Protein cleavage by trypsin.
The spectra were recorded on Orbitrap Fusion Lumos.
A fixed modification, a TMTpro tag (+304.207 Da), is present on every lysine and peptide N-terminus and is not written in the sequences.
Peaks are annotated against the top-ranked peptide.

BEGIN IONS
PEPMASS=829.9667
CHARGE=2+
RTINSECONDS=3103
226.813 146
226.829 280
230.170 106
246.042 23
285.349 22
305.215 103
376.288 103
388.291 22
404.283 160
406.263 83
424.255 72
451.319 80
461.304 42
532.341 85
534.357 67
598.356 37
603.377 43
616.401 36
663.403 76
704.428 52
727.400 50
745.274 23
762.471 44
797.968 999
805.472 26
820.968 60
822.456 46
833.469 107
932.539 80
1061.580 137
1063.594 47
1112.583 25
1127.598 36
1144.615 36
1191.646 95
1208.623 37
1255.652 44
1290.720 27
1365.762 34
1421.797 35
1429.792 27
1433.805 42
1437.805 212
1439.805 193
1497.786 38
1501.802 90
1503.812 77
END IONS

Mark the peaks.
451.319 -> y1+ +K, 598.356 -> y2+ +M(ox), 727.400 -> y3+ +E, 1127.598 -> y7+, 1255.652 -> y9+ +GA, 404.283 -> b1+ +V, 461.304 -> b2+ +G, 532.341 -> b3+ +A, 603.377 -> b4+ +A, 704.428 -> b5+ +T, 833.469 -> b6+ +E, 932.539 -> b7+ +V, 1061.580 -> b8+ +E, 1208.623 -> b9+ +M(ox), 534.357 -> y2-CH4SO+, 663.403 -> y3-CH4SO+, 762.471 -> y4-CH4SO+, 1063.594 -> y7-CH4SO+, 1191.646 -> y9-CH4SO+, 1144.615 -> b9-CH4SO+, 376.288 -> a1+, 805.472 -> a6+, 797.968 -> precursor-CH4SO++, 820.968 -> precursor-H2O++, 305.215 -> tag ion

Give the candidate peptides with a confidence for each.
VGAATEVEM(ox)K (99%)

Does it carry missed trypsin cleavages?
No missed cleavages.

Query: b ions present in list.
b1, b2, b3, b4, b5, b6, b7, b8 and b9.

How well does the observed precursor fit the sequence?
Error in ppm: -1.1 (calculated m/z 829.9676).

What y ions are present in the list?
y1, y2, y3, y7 and y9.